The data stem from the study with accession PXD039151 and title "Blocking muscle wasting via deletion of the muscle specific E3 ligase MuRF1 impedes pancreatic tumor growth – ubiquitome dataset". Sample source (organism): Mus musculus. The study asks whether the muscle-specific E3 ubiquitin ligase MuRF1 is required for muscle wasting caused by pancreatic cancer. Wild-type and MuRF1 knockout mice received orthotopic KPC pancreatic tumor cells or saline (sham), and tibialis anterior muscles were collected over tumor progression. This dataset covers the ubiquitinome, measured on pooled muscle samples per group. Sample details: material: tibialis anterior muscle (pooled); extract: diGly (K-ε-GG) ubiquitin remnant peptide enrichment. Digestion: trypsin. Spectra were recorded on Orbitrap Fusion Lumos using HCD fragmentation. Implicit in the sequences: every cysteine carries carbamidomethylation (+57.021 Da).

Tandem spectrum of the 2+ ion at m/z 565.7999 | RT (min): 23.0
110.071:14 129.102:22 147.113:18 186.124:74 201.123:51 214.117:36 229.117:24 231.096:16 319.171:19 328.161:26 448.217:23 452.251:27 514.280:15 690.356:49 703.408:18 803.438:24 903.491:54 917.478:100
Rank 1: NVNIK(gg)EGSR (0.99)
Mods: a diglycine remnant of ubiquitin on K5; Elemental formula: C45H79N17O17; Error: +1.1 ppm; Share of listed intensity explained: 58%; Bonds covered: 5 of 8; Source protein: Titin (Ttn, A2ASS6); Organism: Mus musculus; Residues the ladder does not order: N1-V2, G7-R9
Assignments: a2 = 186.12, b2 = 214.12, y3 = 319.17, b3 = 328.16, y4 = 448.22, y5 = 690.36, y6 = 803.44, y7 = 917.48